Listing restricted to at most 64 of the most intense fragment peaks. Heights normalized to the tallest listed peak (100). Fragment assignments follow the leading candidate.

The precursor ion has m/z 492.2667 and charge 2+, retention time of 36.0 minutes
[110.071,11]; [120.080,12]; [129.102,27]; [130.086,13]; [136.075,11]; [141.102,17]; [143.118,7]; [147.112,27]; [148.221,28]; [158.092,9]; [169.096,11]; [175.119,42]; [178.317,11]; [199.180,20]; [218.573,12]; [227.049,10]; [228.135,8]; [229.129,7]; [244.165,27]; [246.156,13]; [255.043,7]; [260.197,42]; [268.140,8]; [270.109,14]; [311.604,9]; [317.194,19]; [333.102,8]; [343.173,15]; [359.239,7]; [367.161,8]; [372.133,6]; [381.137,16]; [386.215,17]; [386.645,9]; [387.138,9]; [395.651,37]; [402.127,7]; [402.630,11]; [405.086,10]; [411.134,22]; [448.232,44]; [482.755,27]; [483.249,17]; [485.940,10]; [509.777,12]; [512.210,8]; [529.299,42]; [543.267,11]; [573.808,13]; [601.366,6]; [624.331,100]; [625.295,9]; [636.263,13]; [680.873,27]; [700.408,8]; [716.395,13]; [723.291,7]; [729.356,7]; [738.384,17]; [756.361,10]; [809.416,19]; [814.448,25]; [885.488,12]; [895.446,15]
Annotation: y1 +R (175.12), y2 +A (246.16), y3 +L (359.24), y5 +EL (601.37), y6 +D (716.40), b2 +[Gln->pyro-Glu]-QR (268.14), b4 +DE (512.21), b5 +L (625.30), b6 +L (738.38), b7 +A (809.42), y1-NH3 (158.09), y2-NH3 (229.13)
Call: [Gln->pyro-Glu]-QRDELLAR, 0.90
Modifications: cyclisation to pyroglutamate on the N-terminus
Share of listed intensity explained: 15%
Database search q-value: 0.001
Precursor neutral mass: 982.519 Da
Stretches of unproven order: Q1-R2

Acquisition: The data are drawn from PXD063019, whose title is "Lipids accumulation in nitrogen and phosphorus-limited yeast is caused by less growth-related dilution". Species in the dataset: Yarrowia lipolytica and Rhodotorula toruloides. Recorded for this sample: strain: IFO0880; material: cells; method: label-free data-dependent acquisition, Orbitrap Fusion Lumos. Cleavage enzyme: trypsin. These are HCD spectra.